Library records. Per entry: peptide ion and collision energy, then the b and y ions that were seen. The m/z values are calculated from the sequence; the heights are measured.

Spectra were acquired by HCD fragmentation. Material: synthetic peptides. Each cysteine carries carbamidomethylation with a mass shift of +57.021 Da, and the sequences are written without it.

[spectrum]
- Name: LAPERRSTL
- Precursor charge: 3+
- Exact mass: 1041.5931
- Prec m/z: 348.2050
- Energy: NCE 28
132.102,1.4 (y1)
185.128,6.1 (b2)
233.150,0.6 (y2)
316.696,10.5 (y5++)
381.217,2.6 (y6++)
405.733,0.4 (b7++)
429.743,100.0 (y7++)
456.257,1.5 (b8++)
465.262,54.7 (y8++)
476.283,0.9 (y4)
632.384,0.3 (y5)

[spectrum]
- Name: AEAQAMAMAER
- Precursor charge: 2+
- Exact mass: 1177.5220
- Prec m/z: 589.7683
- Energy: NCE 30
175.119,10.0 (y1)
201.087,69.9 (b2)
272.124,21.1 (b3)
304.162,5.4 (y2)
354.662,1.7 (y6++)
375.199,14.2 (y3)
390.181,0.6 (y7++)
400.183,10.4 (b4)
454.210,5.8 (y8++)
471.220,9.5 (b5)
489.728,3.1 (y9++)
506.239,23.8 (y4)
577.276,52.5 (y5)
602.260,2.1 (b6)
673.297,1.4 (b7)
708.317,66.5 (y6)
779.354,100.0 (y7)
804.338,0.4 (b8)
907.412,26.4 (y8)
978.450,35.3 (y9)
1107.492,0.4 (y10)

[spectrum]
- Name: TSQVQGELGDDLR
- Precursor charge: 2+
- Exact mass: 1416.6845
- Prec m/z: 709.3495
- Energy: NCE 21
288.203,18.0 (y2)
317.146,33.5 (b3)
416.214,58.1 (b4)
518.257,14.1 (y4)
544.273,40.1 (b5)
575.278,50.7 (y5)
615.310,54.4 (y11++)
688.362,22.3 (y6)
730.337,10.7 (b7)
843.421,26.5 (b8)
874.427,100.0 (y8)
1002.485,86.2 (y9)
1101.553,45.2 (y10)

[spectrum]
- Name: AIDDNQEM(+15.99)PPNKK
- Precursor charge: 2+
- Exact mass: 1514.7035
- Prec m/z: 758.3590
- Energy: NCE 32
147.113,5.8 (y1)
185.128,18.8 (b2)
275.208,6.0 (y2)
300.155,7.5 (b3)
389.251,2.1 (y3)
415.182,5.9 (b4)
486.303,10.6 (y4)
529.225,4.7 (b5)
551.271,8.1 (y9++)
583.356,100.0 (y5)
608.785,8.4 (y10++)
657.284,6.6 (b6)
666.298,20.0 (y11++)
722.840,3.6 (y12++)
730.392,17.9 (y6)
786.326,4.6 (b7)
859.434,18.0 (y7)
933.362,5.2 (b8)
987.493,7.5 (y8)
1101.536,7.6 (y9)
1216.563,6.5 (y10)
1331.590,16.8 (y11)

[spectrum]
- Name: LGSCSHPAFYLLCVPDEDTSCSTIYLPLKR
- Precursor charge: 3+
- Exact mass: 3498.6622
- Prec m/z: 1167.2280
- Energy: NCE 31
175.119,43.8 (y1)
416.298,6.6 (y3)
513.351,100.0 (y4)
560.748,30.7 (b10++)
617.290,28.4 (b11++)
626.435,37.5 (y5)
642.266,49.2 (b6)
673.832,7.8 (b12++)
789.498,55.6 (y6)
810.356,7.4 (b8)
841.925,7.4 (y14++)
902.582,26.0 (y7)
947.964,38.0 (y16++)
957.425,20.5 (b9)
1003.630,19.5 (y8)
1090.662,27.6 (y9)
1120.488,42.6 (b10)
1233.572,46.9 (b11)
1250.693,15.6 (y10)
1337.725,20.6 (y11)
1346.656,32.7 (b12)
1438.772,17.8 (y12)
1506.687,25.4 (b13)
1605.755,21.4 (b14)
1894.922,36.7 (y16)